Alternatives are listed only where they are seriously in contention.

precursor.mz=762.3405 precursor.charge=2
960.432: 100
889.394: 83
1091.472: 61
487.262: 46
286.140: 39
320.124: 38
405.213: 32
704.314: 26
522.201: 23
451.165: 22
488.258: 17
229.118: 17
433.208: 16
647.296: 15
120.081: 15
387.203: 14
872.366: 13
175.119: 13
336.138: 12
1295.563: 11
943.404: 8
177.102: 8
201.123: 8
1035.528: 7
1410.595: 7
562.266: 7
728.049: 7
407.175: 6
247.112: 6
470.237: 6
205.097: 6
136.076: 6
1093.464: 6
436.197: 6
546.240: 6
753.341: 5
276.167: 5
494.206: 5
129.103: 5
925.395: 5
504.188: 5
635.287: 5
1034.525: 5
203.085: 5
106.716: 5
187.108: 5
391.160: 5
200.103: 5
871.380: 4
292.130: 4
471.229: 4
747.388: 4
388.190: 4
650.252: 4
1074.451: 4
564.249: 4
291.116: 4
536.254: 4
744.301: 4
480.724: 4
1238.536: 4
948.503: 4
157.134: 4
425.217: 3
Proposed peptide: IDGFMAQGGC[+57.0215]PNTR
Confidence in the match: 99%
Not ruled out: none
Modifications: carbamidomethylation on C10 | Elemental formula: C62H98N20O21S2 | Monoisotopic mass: 1522.6657 Da | Bond coverage: 11 of 13 | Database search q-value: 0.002 | Observed mass: 1522.666 Da | Peptide ends: one end was not made by the enzyme | Stretches of unproven order: Q7-G8, P11-N12
Peak assignments:
  120.08 imm(F)
  175.12 y1+
  177.10 internal GF-CO
  200.10 internal AQ
  201.12 a2+
  203.09 internal MA
  205.10 internal GF
  229.12 b2+
  276.17 y2+
  286.14 b3+
  320.12 internal DGF
  336.14 internal GFM
  405.21 a4+
  407.18 internal GFMA
  433.21 b4+
  436.20 y8-H2O++
  451.17 internal DGFM
  470.24 y4-NH3+
  480.72 y9++
  487.26 y4+
  536.25 a5+
  546.24 y10++
  564.25 b5+
  635.29 b6+
  647.30 y5+
  704.31 y6+
  753.34 parent-H2O++
  871.38 y8-H2O+
  872.37 y8-NH3+
  889.39 y8+
  943.40 y9-NH3+
  960.43 y9+
  1074.45 y10-NH3+
  1091.47 y10+
  1238.54 y11+
  1295.56 y12+
  1410.60 y13+

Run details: Conditions of this sample: organism: Synechococcus; treatment: cyanophage infection. The digestion used trypsin. Acquisition details: instrument Q Exactive, fragmentation HCD.